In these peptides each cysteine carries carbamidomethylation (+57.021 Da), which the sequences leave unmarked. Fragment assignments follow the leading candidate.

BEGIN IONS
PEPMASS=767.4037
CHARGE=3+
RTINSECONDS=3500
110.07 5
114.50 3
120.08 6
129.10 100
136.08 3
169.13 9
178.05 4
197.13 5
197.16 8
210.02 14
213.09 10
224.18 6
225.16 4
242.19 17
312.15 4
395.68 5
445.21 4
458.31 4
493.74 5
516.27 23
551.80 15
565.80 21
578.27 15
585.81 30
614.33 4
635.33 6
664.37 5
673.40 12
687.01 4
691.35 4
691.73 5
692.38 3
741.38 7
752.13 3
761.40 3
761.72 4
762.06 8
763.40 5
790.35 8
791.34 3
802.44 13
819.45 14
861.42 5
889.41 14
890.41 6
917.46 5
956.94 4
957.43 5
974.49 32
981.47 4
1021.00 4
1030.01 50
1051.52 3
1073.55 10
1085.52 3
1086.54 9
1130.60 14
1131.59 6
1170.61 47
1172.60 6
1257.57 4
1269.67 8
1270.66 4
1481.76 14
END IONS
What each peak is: H immonium 110.07; int. VP-28 169.13; int. VP 197.13; int. PD 213.09; b2-18 224.18; b2-17 225.16; b2 242.19; int. PDV 312.15; y4 458.31; b9^2 516.27; b10^2 565.80; int. PNQTH 578.27; y11^2 585.81; b11^2 614.33; y6 673.40; y19^3 687.01; y14^2 741.38; precursor-18^3 761.40; precursor-17^3 761.72; y7 802.44; b7 819.45; y8 917.46; y9 974.49; y19-18^2 1021.00; y19^2 1030.01; y10 1073.55; y20^2 1086.54; b10 1130.60; y11 1170.61; y12 1269.67; y14 1481.76
Assignment: KLPNQTHPDVPVGDESQARVL [99%]
Elemental formula: C99H162N30O33
Monoisotopic mass: 2299.1921 Da
Matched intensity: 59%
Bonds covered: 11 of 20
Protein: Serine--tRNA ligase, mitochondrial (SARS2, Q9NP81)
Residues: 169-189
Species: Homo sapiens
Precursor neutral mass: 2299.189 Da
Stretches of unproven order: P3-H7, P8-D9, S16-Q17, A18-L21

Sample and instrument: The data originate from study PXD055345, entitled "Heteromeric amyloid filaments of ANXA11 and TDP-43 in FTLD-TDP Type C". The sample derives from Homo sapiens. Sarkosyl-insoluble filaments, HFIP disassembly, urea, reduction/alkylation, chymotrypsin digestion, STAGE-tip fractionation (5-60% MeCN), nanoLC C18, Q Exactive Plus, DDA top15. Sample details: material: prefrontal cortex, sarkosyl-insoluble filament extract; clinical group: FTLD-TDP type C; extract: sarkosyl-insoluble, chymotrypsin digest; fraction: 4. The enzyme used for digestion was chymotrypsin. Tandem mass spectra were obtained on Q Exactive Plus by means of HCD fragmentation.